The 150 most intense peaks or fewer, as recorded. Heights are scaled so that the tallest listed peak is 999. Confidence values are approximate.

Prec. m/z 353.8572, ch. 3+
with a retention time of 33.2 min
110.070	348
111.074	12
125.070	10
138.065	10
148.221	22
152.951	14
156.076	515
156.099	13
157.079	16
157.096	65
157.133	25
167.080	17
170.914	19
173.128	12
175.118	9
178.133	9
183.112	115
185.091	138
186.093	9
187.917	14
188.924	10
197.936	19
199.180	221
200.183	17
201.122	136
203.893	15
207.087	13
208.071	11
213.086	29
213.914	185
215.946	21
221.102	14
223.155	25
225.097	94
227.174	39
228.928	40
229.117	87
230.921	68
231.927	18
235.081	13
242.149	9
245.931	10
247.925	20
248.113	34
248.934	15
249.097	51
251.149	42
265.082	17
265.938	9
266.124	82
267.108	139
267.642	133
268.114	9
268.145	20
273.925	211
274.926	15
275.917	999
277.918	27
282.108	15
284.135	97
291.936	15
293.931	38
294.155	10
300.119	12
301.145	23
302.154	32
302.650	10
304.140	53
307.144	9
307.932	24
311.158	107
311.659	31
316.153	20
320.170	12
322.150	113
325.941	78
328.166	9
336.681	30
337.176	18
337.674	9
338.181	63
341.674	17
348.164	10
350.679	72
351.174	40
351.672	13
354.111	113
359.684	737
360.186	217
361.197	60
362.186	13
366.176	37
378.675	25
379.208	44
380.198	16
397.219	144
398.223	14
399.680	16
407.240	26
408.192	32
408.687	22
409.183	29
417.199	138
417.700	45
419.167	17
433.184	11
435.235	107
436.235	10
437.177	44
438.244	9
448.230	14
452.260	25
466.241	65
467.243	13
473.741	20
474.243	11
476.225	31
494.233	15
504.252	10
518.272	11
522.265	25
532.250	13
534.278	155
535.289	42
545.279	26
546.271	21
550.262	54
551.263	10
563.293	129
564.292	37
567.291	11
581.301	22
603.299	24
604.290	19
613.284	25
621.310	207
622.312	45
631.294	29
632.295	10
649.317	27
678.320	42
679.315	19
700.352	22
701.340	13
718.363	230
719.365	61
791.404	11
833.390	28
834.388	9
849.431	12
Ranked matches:
- ILDPSHIQH [0.99]
PTMs: none
Elemental formula: C47H74N14O14
Theoretical neutral mass: 1058.5509 Da
Share of listed intensity explained: 63%
Backbone bonds with an ion: 8 of 8
Specificity: one end was not made by the enzyme
Order taken from the database: none
Assigned peaks: 110.070 imm H, 111.074 imm H iso1, 138.065 y(1)-H2O+, 156.076 y(1)+, 157.079 y(1)+ iso1, 157.096 internal-PS-CO, 167.080 internal-PS-H2O, 185.091 internal-PS, 186.093 internal-PS iso1, 199.180 a(2)+, 200.183 a(2)+ iso1, 201.122 internal-LD-CO, 207.087 internal-SH-H2O, 213.086 internal-DP, 223.155 internal-HI-CO, 225.097 internal-SH, 227.174 b(2)+, 229.117 internal-LD, 242.149 internal-IQ, 251.149 internal-HI, 266.124 y(2)-H2O+, 267.108 y(2)-NH3+, 267.642 y(4)++, 268.114 y(2)-NH3+ iso1, 268.145 y(4)++ iso1, 282.108 internal-DPS-H2O, 284.135 y(2)+, 300.119 internal-DPS, 302.154 y(5)-H2O++, 304.140 internal-PSH-H2O, 311.158 y(5)++, 311.659 y(5)++ iso1, 320.170 internal-SHI-H2O, 322.150 internal-PSH, 338.181 internal-SHI, 350.679 y(6)-H2O++, 351.174 y(6)-NH3++, 351.672 y(6)-NH3++ iso1, 359.684 y(6)++, 360.186 y(6)++ iso1, 379.208 y(3)-H2O+, 397.219 y(3)+, 398.223 y(3)+ iso1, 408.192 y(7)-H2O++, 408.687 y(7)-NH3++, 417.199 y(7)++, 417.700 y(7)++ iso1, 435.235 internal-PSHI, 436.235 internal-PSHI iso1, 437.177 internal-DPSH, 466.241 internal-SHIQ, 467.243 internal-SHIQ iso1, 473.741 y(8)++, 474.243 y(8)++ iso1, 534.278 y(4)+, 563.293 internal-PSHIQ, 564.292 internal-PSHIQ iso1, 603.299 y(5)-H2O+, 621.310 y(5)+, 622.312 y(5)+ iso1, 700.352 y(6)-H2O+, 701.340 y(6)-NH3+, 718.363 y(6)+, 719.365 y(6)+ iso1, 833.390 y(7)+, 834.388 y(7)+ iso1

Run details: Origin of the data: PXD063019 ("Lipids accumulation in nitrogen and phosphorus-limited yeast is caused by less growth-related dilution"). Organisms in this study: Yarrowia lipolytica and Rhodotorula toruloides. The sample was digested using trypsin. Frag. method: HCD.